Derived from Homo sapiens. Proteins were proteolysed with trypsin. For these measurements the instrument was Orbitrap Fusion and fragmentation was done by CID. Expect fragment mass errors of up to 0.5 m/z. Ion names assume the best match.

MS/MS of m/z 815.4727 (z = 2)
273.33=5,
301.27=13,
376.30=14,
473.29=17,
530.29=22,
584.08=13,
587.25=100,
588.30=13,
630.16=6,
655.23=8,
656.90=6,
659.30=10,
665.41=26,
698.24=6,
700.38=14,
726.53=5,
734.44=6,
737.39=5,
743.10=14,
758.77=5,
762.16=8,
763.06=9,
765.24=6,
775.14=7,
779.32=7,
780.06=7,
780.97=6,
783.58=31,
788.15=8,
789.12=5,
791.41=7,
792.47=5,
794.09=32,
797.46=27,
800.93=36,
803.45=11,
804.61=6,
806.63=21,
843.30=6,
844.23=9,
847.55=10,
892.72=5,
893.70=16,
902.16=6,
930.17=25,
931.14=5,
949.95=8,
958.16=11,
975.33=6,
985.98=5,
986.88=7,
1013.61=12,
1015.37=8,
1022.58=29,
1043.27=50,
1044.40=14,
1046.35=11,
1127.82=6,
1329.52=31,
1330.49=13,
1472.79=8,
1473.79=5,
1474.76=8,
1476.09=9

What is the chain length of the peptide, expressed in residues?
A total of 11 residues.

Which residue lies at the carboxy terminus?
Lysine, i.e. K.

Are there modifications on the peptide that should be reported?
Yes. Modification list: a TMT 6/10/11-plex tag on the N-terminus and a TMT 6/10/11-plex tag on K11.

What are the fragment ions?
301.27 -> b1; 376.30 -> y1; 473.29 -> y2-NH3; 584.08 -> b4; 587.25 -> y3; 588.30 -> y3 iso1; 655.23 -> b5; 665.41 -> y10²⁺; 700.38 -> y4; 765.24 -> b6-H2O; 783.58 -> b6; 806.63 -> precursor-H2O²⁺; 847.55 -> y5; 930.17 -> b7; 931.14 -> b7 iso1; 975.33 -> y6; 1043.27 -> b8; 1044.40 -> b8 iso1; 1046.35 -> y7; 1329.52 -> y10; 1330.49 -> y10 iso1

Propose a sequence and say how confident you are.
[TMT6plex]-APGEAQFIPNK[TMT6plex] 0.99

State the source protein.
Transformation/transcription domain-associated protein (TRRAP, Q9Y4A5), residues 569 to 579.

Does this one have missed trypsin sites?
Missed sites: 0.

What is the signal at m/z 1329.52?
Peak m/z 1329.52 -> y10: the last 10 residues (PGEAQFIPNK), charge 1+.